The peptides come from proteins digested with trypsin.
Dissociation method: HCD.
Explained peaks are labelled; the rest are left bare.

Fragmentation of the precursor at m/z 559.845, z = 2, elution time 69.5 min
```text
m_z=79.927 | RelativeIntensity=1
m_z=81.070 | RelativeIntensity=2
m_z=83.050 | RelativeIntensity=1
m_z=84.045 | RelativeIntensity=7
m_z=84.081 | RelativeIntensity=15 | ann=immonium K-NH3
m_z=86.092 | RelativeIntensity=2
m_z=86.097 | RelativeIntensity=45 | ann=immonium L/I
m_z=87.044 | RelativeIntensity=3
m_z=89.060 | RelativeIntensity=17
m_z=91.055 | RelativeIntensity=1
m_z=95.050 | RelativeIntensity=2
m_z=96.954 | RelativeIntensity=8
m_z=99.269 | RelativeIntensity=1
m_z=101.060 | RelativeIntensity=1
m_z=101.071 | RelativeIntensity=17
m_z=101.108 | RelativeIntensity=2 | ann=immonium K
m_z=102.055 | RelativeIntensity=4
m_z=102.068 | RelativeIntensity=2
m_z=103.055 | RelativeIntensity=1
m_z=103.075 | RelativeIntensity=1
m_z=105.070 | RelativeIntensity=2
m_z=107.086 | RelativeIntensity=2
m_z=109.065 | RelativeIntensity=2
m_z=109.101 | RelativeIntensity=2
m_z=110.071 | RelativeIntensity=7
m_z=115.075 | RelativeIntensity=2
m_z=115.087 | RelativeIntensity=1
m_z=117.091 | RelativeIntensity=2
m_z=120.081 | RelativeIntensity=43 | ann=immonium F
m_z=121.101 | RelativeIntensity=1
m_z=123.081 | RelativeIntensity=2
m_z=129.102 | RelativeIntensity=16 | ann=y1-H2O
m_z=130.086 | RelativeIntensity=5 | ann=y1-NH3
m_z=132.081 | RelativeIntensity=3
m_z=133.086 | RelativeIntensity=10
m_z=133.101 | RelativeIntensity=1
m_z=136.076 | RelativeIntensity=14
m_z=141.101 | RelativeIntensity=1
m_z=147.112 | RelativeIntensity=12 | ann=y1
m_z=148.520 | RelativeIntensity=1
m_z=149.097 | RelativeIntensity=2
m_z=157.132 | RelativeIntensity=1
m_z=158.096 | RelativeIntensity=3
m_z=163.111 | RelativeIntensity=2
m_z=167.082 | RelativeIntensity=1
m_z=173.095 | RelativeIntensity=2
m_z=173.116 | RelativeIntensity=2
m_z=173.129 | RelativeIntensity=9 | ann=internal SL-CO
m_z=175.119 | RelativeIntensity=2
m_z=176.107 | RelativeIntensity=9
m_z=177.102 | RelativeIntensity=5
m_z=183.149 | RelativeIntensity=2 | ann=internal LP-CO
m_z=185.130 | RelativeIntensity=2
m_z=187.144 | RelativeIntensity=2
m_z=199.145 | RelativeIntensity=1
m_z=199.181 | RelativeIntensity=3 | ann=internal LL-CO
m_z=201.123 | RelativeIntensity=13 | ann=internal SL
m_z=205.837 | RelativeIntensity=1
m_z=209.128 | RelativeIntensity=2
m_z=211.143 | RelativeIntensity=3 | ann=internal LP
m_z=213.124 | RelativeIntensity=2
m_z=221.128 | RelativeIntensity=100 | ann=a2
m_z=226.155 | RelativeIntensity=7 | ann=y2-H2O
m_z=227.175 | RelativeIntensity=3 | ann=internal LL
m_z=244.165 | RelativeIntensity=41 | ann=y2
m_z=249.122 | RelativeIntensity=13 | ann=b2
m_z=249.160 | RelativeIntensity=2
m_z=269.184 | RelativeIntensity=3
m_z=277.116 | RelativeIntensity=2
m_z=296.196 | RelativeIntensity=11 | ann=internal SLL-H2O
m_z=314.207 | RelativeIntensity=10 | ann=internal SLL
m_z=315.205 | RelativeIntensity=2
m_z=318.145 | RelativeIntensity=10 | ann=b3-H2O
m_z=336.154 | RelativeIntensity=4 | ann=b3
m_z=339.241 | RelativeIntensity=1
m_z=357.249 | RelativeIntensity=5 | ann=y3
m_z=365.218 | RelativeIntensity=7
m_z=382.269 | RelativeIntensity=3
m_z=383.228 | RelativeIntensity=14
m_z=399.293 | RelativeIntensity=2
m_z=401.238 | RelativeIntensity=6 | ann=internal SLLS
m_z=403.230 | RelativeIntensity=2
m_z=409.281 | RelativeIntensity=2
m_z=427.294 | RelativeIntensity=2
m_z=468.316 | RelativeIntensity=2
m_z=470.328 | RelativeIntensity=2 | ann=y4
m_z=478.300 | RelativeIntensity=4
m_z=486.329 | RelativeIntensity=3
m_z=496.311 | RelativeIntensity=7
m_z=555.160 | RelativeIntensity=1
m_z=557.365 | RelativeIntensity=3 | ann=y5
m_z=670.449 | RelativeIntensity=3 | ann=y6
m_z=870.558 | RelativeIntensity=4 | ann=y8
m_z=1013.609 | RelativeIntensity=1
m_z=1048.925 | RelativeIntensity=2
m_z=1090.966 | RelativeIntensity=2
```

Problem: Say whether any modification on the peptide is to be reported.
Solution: Negative.

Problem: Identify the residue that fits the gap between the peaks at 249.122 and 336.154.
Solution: A difference of 87.032 is observed; it matches serine (S), residue mass 87.032.

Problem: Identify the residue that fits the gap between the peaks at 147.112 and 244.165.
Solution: A gap of 97.053 fits proline (P), residue mass 97.053.

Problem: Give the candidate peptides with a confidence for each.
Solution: TFSLLSLLPK
P(correct): 0.99

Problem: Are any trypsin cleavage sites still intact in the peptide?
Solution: There are none.

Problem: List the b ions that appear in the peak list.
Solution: b2 and b3.

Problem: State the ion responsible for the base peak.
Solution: At m/z 221.128: a2, corresponding to the first 2 residues (TF), charge 1+, minus CO.

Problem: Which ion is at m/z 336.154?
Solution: What appears at m/z 336.154 is b3, namely the first 3 residues (TFS), charge 1+.